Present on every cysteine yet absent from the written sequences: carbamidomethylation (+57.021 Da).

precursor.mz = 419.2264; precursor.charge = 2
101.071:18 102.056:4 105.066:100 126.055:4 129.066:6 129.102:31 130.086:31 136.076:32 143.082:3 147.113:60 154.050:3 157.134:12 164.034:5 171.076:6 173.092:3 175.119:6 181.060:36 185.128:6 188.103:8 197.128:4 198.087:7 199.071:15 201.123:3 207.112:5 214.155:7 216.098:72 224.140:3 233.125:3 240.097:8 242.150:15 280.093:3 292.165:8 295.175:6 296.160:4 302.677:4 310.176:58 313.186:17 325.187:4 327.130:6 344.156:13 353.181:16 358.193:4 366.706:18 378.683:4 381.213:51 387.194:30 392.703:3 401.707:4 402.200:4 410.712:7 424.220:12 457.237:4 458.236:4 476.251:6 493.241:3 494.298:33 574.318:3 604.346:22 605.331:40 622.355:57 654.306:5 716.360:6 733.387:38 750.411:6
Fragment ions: {"147.113": "y1+", "310.176": "y2+", "381.213": "y3+", "494.298": "y4+", "622.355": "y5+", "750.411": "y6+", "216.098": "b2+", "344.156": "b3+", "457.237": "b4+", "129.102": "y1-H2O+", "130.086": "y1-NH3+", "292.165": "y2-H2O+", "605.331": "y5-NH3+", "733.387": "y6-NH3+", "198.087": "b2-H2O+", "199.071": "b2-NH3+", "327.130": "b3-NH3+", "188.103": "a2+", "410.712": "precursor-NH3++", "157.134": "int. LA-CO", "185.128": "int. LA", "214.155": "int. QL-CO", "242.150": "int. QL", "313.186": "int. QLA", "476.251": "int. QLAY", "101.071": "Imm-Q", "136.076": "Imm-Y"}
What it could be:
1) SQQLAYK (confident, 99%)
Modifications: none
Formula: C37H60N10O12
Theoretical neutral mass: 836.4392 Da
Error: -1.2 ppm
Neutral mass: 836.438 Da
Order taken from the database: none

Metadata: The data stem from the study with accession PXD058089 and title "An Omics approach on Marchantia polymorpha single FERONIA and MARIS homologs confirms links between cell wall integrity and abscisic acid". Sample organism: Marchantia polymorpha. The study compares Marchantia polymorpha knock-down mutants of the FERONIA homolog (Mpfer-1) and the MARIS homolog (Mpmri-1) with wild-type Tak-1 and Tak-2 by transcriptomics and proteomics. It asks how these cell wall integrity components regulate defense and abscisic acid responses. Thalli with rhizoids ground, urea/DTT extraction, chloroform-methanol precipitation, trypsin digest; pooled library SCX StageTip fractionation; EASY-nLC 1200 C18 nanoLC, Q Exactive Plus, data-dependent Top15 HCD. Sample conditions: run type: fraction series; material: thallus with rhizoids; pooled conditions: Tak-1, Tak-2, Mpfer-1, Mpmri-1; extract: strong cation exchange fractionation; fraction: SCX fraction 5. Enzyme used for proteolysis: trypsin. The peptide ions were fragmented by HCD; the mass spectrometer was Q Exactive Plus.